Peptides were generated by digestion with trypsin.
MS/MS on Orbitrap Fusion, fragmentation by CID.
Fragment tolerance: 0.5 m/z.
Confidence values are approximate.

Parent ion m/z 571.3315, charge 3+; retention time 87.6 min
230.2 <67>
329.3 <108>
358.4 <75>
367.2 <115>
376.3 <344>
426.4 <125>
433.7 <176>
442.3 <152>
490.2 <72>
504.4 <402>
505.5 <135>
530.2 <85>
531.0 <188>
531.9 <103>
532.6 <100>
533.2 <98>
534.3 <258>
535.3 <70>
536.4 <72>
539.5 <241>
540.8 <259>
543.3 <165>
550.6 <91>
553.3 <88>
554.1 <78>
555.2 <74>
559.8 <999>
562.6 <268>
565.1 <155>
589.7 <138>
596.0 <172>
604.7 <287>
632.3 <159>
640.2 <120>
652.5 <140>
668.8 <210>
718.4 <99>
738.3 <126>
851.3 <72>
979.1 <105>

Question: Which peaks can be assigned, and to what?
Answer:
376.3  y1
504.4  y2
632.3  y3
367.2  y4++
553.3  y7++
738.3  b4
851.3  b5
426.4  b5++
490.2  b6++
540.8  b7++
604.7  b8++
668.8  b9++
505.5  y2 isotope

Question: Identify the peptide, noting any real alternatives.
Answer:
* (tmt)-YLTMLQTQQK(tmt) (prob. 0.99)

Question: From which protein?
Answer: Dystonin (DST, Q03001), residues 5100 to 5109.